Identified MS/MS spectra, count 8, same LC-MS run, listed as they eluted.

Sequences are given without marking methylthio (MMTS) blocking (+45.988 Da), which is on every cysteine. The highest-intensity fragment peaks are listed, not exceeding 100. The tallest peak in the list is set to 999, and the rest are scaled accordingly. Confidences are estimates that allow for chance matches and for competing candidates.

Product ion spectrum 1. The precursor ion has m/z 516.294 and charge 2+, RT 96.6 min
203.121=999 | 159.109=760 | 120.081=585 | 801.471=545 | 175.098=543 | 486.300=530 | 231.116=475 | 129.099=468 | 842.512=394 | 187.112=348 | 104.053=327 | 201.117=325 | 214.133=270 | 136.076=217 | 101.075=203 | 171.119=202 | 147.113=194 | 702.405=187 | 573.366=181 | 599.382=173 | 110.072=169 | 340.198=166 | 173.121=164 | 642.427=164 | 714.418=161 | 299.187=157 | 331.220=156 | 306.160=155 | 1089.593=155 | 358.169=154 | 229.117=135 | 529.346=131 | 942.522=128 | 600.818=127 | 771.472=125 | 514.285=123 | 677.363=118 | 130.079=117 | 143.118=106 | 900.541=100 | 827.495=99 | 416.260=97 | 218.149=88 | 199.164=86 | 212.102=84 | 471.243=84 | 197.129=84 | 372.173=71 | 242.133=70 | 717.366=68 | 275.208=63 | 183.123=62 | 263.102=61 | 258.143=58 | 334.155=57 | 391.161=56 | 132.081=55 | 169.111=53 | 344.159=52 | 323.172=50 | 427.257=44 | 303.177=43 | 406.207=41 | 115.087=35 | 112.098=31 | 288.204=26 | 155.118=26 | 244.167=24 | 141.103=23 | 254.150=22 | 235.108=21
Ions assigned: 147.113 (y1), 218.149 (y2), 573.366 (y5), 702.405 (y6), 801.471 (y7), 900.541 (y8), 231.116 (b2), 203.121 (a2), 427.257 (ELLA internal), 471.243 (VEEL internal), 104.053 (imm. M)
What it could be:
- MVVEELLAK - 0.99
Elemental formula: C46H82N10O14S
Theoretical neutral mass: 1030.5733 Da
Matched intensity: 26%
Order not shown by the fragments: E5-L7

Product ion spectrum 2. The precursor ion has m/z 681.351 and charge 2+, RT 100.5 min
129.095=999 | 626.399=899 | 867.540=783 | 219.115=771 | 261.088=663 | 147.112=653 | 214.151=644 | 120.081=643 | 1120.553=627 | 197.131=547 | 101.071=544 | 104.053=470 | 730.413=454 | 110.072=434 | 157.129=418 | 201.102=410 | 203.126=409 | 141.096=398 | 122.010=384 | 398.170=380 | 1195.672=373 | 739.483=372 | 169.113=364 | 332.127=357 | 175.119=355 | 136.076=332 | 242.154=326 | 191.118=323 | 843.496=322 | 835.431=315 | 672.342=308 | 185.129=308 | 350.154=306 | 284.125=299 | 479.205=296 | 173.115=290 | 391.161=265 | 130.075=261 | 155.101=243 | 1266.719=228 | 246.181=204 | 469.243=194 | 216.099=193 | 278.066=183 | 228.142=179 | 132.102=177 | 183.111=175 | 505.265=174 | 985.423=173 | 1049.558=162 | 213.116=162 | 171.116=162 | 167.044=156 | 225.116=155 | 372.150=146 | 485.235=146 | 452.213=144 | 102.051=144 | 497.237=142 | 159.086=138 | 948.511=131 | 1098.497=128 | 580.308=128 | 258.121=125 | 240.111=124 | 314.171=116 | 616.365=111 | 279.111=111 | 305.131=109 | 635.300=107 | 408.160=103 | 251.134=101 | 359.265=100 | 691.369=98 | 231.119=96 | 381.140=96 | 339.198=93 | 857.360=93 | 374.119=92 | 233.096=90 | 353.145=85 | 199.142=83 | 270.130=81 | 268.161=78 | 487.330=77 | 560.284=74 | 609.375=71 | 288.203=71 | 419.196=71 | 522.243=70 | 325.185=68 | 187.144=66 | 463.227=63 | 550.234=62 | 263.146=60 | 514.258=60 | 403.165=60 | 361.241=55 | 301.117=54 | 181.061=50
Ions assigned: 147.112 (y1), 246.181 (y2), 359.265 (y3), 487.330 (y4), 616.365 (y5), 730.413 (y6), 843.496 (y7), 1120.553 (y9), 242.154 (b2), 374.119 (b3-NH3), 857.360 (b7-H2O), 985.423 (b8-H2O), 1098.497 (b9-H2O), 101.071 (a1), 214.151 (a2), 672.342 (prec-H2O^2)
What it could be:
- QLCQLNEQLVK - 0.99
Elemental formula: C57H100N16O18S2
Theoretical neutral mass: 1360.6843 Da
Matched intensity: 20%
Order not shown by the fragments: Q1-L2, C3-Q4

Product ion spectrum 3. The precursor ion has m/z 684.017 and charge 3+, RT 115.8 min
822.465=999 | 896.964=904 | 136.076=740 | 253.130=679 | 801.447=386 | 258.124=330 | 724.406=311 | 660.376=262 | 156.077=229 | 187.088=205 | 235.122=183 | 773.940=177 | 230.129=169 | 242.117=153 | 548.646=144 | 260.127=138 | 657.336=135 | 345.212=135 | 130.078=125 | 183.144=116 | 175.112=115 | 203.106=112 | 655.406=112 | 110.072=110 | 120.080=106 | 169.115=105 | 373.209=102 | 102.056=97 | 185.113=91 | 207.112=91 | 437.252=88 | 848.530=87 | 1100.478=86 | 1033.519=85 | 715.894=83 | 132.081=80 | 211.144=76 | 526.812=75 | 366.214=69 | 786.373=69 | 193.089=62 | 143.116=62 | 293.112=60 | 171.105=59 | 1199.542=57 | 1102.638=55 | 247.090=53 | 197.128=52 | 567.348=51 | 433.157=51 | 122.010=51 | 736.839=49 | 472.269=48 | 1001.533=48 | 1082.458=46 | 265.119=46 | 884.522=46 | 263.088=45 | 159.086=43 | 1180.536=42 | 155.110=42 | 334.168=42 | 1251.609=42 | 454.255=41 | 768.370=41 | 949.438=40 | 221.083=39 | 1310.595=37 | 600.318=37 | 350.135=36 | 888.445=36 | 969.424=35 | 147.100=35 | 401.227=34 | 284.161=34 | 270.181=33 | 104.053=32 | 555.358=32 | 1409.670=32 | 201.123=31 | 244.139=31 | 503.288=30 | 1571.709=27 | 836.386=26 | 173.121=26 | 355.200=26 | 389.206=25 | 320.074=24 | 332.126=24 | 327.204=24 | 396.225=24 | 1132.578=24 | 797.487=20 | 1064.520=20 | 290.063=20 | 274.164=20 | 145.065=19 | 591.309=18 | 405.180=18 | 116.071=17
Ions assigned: 555.358 (y5), 848.530 (y8), 567.348 (y10^2), 660.376 (y12^2), 724.406 (y13^2), 773.940 (y14^2), 822.465 (y15^2), 548.646 (y15^3), 896.964 (y16^2), 258.124 (b2), 715.894 (y13-NH3^2), 888.445 (y16-NH3^2), 230.129 (a2), 102.056 (imm. E)
What it could be:
- AWCPVQGEERPPVPAVLR - 0.90
Elemental formula: C91H144N26O24S2
Theoretical neutral mass: 2049.0288 Da
Matched intensity: 35%
Order not shown by the fragments: A1-W2, G7-E8, E9-R10, P11-V13, P14-R18

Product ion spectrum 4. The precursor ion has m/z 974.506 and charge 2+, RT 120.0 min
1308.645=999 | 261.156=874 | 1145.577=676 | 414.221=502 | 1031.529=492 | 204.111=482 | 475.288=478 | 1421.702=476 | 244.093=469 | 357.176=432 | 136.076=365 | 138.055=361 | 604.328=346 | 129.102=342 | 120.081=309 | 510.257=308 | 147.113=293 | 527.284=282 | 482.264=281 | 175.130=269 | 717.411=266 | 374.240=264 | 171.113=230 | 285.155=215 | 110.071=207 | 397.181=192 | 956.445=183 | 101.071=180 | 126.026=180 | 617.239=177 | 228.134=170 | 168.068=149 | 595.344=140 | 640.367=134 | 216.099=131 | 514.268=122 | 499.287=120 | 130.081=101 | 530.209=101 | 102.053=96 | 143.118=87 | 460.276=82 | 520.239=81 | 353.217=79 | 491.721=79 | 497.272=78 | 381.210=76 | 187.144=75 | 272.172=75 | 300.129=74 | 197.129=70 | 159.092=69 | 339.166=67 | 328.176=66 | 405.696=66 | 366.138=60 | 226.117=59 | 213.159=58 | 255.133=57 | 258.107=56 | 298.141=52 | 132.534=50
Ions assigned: 147.113 (y1), 261.156 (y3), 374.240 (y4), 475.288 (y5), 604.328 (y6), 717.411 (y7), 1031.529 (y10), 1145.577 (y11), 1308.645 (y12), 171.113 (b2), 527.284 (b5), 640.367 (b6), 129.102 (y1-H2O), 381.210 (b4-NH3), 510.257 (b5-NH3), 143.118 (a2), 499.287 (a5), 216.099 (NE-CO internal), 228.134 (LN internal), 244.093 (NE internal), 258.107 (QE internal), 285.155 (GLN internal), 300.129 (NGQ internal), 339.166 (LNE-H2O internal), 357.176 (LNE internal), 520.239 (NELY internal), 101.071 (imm. Q), 136.076 (imm. Y)
What it could be:
- IGLNELYNGQELETIGGK - 0.99
Elemental formula: C85H138N22O30
Theoretical neutral mass: 1946.9949 Da
Matched intensity: 61%
Order not shown by the fragments: I1-G2, L3-E5, G9-E11

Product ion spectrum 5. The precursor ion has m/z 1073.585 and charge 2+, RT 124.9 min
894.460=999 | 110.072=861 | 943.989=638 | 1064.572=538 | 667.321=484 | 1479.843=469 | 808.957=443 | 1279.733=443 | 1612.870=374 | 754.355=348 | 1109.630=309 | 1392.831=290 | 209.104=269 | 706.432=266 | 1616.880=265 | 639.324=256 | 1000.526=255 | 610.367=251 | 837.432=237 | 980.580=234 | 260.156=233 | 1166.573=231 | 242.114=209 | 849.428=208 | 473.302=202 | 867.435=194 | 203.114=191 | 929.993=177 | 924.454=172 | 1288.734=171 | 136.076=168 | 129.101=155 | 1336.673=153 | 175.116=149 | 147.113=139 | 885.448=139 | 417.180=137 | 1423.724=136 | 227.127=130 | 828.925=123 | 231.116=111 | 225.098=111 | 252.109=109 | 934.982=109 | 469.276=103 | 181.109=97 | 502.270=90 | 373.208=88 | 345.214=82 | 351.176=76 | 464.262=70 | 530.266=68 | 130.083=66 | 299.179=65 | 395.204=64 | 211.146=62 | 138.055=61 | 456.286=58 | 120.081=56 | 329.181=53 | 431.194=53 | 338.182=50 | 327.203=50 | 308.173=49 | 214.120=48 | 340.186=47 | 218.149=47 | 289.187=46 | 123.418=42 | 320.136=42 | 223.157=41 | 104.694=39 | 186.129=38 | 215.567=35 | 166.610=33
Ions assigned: 147.113 (y1), 473.302 (y4), 610.367 (y5), 980.580 (y9), 1109.630 (y10), 1279.733 (y12), 1392.831 (y13), 1479.843 (y14), 1616.880 (y15), 808.957 (y15^2), 231.116 (b2), 417.180 (b4), 530.266 (b5), 667.321 (b6), 754.355 (b7), 867.435 (b8), 924.454 (b9), 1166.573 (b11), 1336.673 (b13), 1423.724 (b14), 837.432 (b16^2), 894.460 (b17^2), 943.989 (b18^2), 1000.526 (b19^2), 129.101 (y1-H2O), 456.286 (y4-NH3), 706.432 (y6-NH3), 849.428 (b8-H2O), 885.448 (b17-H2O^2), 934.982 (b18-H2O^2), 502.270 (a5), 639.324 (a6), 1064.572 (prec-H2O^2), 225.098 (HS internal), 252.109 (HN internal), 308.173 (GLH internal), 327.203 (NVL internal), 338.182 (LHS internal), 351.176 (HNV internal), 395.204 (GLHS internal), 431.194 (MEGL internal), 464.262 (LHNV internal), 110.072 (imm. H)
What it could be:
- VMEGLHSLGIEGLSLHNVLK - 0.99
Elemental formula: C95H160N26O28S
Theoretical neutral mass: 2145.1616 Da
Matched intensity: 76%
Order not shown by the fragments: V1-M2, E3-G4, G12-L13

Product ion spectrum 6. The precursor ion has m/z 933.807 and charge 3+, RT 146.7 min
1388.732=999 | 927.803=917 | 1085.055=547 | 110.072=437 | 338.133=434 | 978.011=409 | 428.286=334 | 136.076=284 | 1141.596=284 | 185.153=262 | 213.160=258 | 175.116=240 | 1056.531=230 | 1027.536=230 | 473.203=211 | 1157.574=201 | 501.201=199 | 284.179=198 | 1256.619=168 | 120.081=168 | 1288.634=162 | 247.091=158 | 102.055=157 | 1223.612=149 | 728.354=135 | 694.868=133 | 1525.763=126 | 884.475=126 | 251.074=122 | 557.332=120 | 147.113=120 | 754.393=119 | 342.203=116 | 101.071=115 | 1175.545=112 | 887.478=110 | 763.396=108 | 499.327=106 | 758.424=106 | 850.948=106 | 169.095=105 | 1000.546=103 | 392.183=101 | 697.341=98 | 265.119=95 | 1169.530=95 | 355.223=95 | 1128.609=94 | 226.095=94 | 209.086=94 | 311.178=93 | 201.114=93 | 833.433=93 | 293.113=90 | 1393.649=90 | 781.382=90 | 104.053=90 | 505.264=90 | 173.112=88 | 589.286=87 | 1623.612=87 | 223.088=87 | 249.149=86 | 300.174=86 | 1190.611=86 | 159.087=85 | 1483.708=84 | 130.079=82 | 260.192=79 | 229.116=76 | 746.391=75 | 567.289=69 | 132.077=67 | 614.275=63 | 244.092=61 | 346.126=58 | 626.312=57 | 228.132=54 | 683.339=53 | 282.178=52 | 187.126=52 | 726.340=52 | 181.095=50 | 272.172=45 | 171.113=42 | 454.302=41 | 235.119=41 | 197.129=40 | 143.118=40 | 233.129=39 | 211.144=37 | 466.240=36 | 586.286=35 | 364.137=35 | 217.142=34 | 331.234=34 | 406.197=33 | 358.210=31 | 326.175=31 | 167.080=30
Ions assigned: 175.116 (y1), 758.424 (y6), 887.478 (y7), 1000.546 (y8), 1128.609 (y9), 1388.732 (y11), 694.868 (y11^2), 1525.763 (y12), 763.396 (y12^2), 978.011 (y17^2), 1027.536 (y18^2), 1085.055 (y19^2), 1141.596 (y20^2), 1256.619 (b22^2), 754.393 (y12-H2O^2), 338.133 (b3-NH3), 501.201 (b4-NH3), 614.275 (b5-NH3), 1393.649 (b13-H2O), 697.341 (b13-H2O^2), 101.071 (a1), 927.803 (prec-H2O^3), 143.118 (GL-CO internal), 171.113 (GL internal), 228.132 (LN internal), 229.116 (LD internal), 235.119 (HP internal), 265.119 (EY-CO internal), 293.113 (EY internal), 392.183 (YLD internal), 406.197 (EYL internal), 102.055 (imm. E), 110.072 (imm. H), 136.076 (imm. Y)
What it could be:
- QPEYLDVTGGTLHPYQLEGLNWLR - 0.99
Elemental formula: C128H191N33O38
Theoretical neutral mass: 2798.4028 Da
Matched intensity: 52%
Order not shown by the fragments: Q1-Y4, T8-L12, P14-Y15, G19-W22

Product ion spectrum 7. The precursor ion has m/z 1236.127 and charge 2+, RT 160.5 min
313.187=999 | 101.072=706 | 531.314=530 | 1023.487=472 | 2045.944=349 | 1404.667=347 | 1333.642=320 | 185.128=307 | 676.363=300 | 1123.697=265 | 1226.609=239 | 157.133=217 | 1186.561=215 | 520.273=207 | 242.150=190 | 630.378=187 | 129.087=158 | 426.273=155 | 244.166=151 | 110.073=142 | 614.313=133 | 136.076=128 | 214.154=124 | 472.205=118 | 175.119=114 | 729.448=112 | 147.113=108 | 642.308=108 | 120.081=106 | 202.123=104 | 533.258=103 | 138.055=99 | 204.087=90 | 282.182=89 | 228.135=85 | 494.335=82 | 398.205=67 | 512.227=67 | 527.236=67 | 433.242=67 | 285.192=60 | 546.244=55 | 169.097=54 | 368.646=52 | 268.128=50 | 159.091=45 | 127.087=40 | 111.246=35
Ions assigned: 147.113 (y1), 433.242 (y4), 520.273 (y5), 676.363 (y7), 1186.561 (y11), 1333.642 (y12), 1404.667 (y13), 1023.487 (y20^2), 185.128 (b2), 313.187 (b3), 426.273 (b4), 157.133 (a2), 285.192 (a3), 214.154 (LQ-CO internal), 242.150 (LQ internal), 472.205 (PSTGE internal), 101.072 (imm. Q), 120.081 (imm. F)
What it could be:
- ALQLPSTGEGLAFFTFDGVSNATK - 0.90
Elemental formula: C112H171N27O36
Theoretical neutral mass: 2470.2380 Da
Matched intensity: 57%
Order not shown by the fragments: A1-L2, P5-L11, F14-D17, G18-V19, N21-T23

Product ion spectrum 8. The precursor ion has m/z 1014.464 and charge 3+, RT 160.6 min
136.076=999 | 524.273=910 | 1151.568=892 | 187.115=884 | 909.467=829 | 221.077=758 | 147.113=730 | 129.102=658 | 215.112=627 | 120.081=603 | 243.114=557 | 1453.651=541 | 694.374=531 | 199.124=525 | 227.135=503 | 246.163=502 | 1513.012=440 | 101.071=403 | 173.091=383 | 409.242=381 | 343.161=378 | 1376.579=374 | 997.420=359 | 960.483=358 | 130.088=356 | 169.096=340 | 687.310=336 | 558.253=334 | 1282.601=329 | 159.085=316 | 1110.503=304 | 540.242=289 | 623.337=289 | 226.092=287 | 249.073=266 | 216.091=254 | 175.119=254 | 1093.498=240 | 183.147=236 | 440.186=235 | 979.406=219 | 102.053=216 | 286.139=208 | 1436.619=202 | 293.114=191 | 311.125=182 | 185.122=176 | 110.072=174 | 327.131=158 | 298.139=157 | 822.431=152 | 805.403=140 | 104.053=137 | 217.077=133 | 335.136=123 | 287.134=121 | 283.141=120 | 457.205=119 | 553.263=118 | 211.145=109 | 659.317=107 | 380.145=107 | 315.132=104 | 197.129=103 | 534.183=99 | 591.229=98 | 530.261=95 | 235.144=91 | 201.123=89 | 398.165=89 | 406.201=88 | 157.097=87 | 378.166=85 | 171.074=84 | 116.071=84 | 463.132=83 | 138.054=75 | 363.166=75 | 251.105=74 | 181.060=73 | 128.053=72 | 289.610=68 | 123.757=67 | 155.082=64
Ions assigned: 147.113 (y1), 409.242 (y3), 524.273 (y4), 623.337 (y5), 694.374 (y6), 822.431 (y7), 909.467 (y8), 1151.568 (y10), 1282.601 (y11), 1453.651 (y13), 343.161 (b3), 457.205 (b4), 558.253 (b5), 997.420 (b8), 1110.503 (b9), 129.102 (y1-H2O), 130.088 (y1-NH3), 805.403 (y7-NH3), 1436.619 (y13-NH3), 540.242 (b5-H2O), 687.310 (b6-H2O), 979.406 (b8-H2O), 1093.498 (b9-NH3), 286.139 (AVD internal), 287.134 (SQA internal), 293.114 (YE internal), 335.136 (YGN internal), 363.166 (NTF internal), 378.166 (VDY internal), 380.145 (SEY internal), 553.263 (FYEI internal), 101.071 (imm. Q), 104.053 (imm. M), 120.081 (imm. F), 136.076 (imm. Y)
What it could be:
- DVQNTFYEIVSEYGNMNQSQAVDYVK - 0.99
Elemental formula: C133H197N33O47S
Theoretical neutral mass: 3040.3760 Da
Matched intensity: 53%
Order not shown by the fragments: D1-Q3, F6-E8, V10-Y13, G14-N15, N17-Q18, Y24-V25

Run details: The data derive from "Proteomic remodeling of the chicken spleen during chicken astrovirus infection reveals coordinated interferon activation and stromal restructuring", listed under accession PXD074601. organism=Gallus gallus. Digested with trypsin. Instrument used: Q Exactive.